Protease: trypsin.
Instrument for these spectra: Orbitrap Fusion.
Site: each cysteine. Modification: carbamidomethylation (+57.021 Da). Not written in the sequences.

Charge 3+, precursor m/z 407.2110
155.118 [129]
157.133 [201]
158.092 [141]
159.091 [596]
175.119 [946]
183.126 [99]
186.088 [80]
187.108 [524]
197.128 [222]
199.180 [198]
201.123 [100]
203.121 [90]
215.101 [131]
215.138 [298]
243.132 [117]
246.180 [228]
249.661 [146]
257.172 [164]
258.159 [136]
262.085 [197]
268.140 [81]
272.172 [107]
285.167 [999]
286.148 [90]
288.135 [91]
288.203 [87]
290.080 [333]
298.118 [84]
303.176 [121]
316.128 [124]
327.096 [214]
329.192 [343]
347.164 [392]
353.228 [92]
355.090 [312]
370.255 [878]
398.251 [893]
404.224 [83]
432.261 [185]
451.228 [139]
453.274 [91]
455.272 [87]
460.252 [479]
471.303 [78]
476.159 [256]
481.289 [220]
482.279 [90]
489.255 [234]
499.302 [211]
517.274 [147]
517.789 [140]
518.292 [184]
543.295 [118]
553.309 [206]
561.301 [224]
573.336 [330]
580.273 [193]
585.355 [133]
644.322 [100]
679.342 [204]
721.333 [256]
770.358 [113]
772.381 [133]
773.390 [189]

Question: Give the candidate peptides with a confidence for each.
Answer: RAGLTCEWVK
Probability correct: 99%

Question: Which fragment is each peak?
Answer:
- 246.18: y2
- 432.26: y3
- 561.30: y4
- 721.33: y5
- 285.17: b3
- 398.25: b4
- 499.30: b5
- 543.30: y4-H2O
- 268.14: b3-NH3
- 481.29: b5-H2O
- 482.28: b5-NH3
- 770.36: b7-H2O
- 257.17: a3
- 370.26: a4
- 471.30: a5
- 476.16: CEW internal
- 159.09: immonium W